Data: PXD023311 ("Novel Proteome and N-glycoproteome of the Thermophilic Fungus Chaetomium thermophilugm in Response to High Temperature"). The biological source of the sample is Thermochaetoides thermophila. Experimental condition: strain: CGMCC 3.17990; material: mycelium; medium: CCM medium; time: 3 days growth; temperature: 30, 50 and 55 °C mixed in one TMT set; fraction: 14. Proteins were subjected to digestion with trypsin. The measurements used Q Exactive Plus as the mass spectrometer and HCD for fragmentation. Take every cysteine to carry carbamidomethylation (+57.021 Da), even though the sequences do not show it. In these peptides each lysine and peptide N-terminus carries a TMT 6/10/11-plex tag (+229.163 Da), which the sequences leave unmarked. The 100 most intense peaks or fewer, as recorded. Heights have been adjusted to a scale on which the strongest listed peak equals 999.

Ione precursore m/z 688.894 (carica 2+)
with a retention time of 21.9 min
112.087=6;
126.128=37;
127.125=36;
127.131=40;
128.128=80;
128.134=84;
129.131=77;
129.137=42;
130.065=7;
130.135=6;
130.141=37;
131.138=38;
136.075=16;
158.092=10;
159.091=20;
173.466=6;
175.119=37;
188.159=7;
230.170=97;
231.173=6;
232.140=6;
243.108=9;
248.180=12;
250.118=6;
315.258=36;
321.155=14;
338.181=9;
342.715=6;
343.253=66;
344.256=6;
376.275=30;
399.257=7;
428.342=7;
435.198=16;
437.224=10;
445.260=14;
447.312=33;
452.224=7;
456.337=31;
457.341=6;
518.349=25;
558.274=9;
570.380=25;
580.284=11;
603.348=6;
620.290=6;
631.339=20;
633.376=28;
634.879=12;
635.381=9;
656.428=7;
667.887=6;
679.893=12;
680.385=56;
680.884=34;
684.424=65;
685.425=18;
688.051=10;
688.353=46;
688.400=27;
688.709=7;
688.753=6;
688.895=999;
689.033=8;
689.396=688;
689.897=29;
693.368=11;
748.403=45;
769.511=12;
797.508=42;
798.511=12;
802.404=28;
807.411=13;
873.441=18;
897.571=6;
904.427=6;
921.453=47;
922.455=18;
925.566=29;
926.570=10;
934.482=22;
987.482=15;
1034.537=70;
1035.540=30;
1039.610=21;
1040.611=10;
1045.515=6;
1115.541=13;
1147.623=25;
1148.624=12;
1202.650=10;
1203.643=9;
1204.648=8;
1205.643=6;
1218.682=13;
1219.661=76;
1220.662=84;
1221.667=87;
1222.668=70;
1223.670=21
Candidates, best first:
#1 LINNLQNYR 99%
Calculated mass: 1375.7775 Da
Matched intensity: 77%
Protein match: Probable dipeptidyl-aminopeptidase B (CTHT_0021920, G0S3Y9)
Species: Chaetomium thermophilum
Stretches of unproven order: none
Peak labels: 112.087 -> Imm-R-NH3; 126.128 -> reporter ion; 127.125 -> reporter ion; 127.131 -> reporter ion; 128.128 -> reporter ion; 128.134 -> reporter ion; 129.131 -> reporter ion; 129.137 -> reporter ion; 130.135 -> reporter ion; 130.141 -> reporter ion; 131.138 -> reporter ion; 136.075 -> Imm-Y; 158.092 -> y1-NH3+; 175.119 -> y1+; 230.170 -> whole tag; 231.173 -> whole tag iso1; 243.108 -> QN internal; 315.258 -> a1+; 321.155 -> y2-NH3+; 338.181 -> y2+; 343.253 -> b1+; 344.256 -> b1+ iso1; 428.342 -> a2+; 435.198 -> y3-NH3+; 452.224 -> y3+; 456.337 -> b2+; 457.341 -> b2+ iso1; 570.380 -> b3+; 580.284 -> y4+; 656.428 -> a4+; 679.893 -> precursor-H2O++; 680.385 -> precursor-NH3++; 680.884 -> precursor-NH3++ iso1; 684.424 -> b4+; 685.425 -> b4+ iso1; 688.895 -> precursor++; 689.396 -> precursor++ iso1; 689.897 -> precursor++ iso2; 693.368 -> y5+; 769.511 -> a5+; 797.508 -> b5+; 798.511 -> b5+ iso1; 807.411 -> y6+; 897.571 -> a6+; 904.427 -> y7-NH3+; 921.453 -> y7+; 922.455 -> y7+ iso1; 925.566 -> b6+; 926.570 -> b6+ iso1; 1034.537 -> y8+; 1035.540 -> y8+ iso1; 1039.610 -> b7+; 1040.611 -> b7+ iso1